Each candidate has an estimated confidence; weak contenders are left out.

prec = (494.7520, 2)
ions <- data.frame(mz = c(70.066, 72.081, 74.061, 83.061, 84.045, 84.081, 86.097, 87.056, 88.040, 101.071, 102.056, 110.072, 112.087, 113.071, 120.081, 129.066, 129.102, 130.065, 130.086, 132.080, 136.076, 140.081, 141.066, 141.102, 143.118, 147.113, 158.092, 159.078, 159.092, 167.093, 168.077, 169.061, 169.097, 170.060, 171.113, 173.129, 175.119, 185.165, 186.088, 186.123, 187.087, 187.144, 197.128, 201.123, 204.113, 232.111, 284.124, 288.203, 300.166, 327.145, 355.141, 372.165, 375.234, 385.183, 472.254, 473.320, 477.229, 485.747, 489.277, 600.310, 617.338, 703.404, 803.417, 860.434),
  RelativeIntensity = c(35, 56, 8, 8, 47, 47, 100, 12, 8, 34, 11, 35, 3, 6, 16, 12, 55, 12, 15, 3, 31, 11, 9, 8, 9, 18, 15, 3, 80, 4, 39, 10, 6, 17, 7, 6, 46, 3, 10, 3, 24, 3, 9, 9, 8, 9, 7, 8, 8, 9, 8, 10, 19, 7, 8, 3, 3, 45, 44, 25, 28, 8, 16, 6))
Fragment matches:
84.05,immonium Q-17
86.10,immonium L/I
87.06,immonium N
101.07,a(1)
112.09,immonium R-17
158.09,a(2)
159.09,immonium W
168.08,b(2)-18
169.06,b(2)-17
173.13,internal SI-28
175.12,y(1)
186.09,b(2)
201.12,internal SI
288.20,y(2)
300.17,y(5)-18^2+
355.14,b(3)-17
372.17,b(3)
375.23,y(3)
472.25,y(4)-17
485.75,p-18^2+
489.28,y(4)
600.31,y(5)-17
617.34,y(5)
803.42,y(6)
860.43,y(7)
Match: QGWQNSIR, probability 99%
Modified residues: none
Theoretical neutral mass: 987.4886 Da
Mass error: +0.8 ppm
Intensity explained: 54%
Neutral mass: 987.489 Da

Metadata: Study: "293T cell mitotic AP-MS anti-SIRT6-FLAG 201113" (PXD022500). Source organism: Homo sapiens. Sample details: strain: HEK293T; material: cells; treatment: paclitaxel (mitotic arrest); time: mitosis; medium: DMEM with 10% fetal bovine serum; extract: anti-FLAG immunoprecipitation, in-gel digest. Protein digestion was performed with trypsin. Spectra were acquired by HCD fragmentation; the instrument was Q Exactive HF.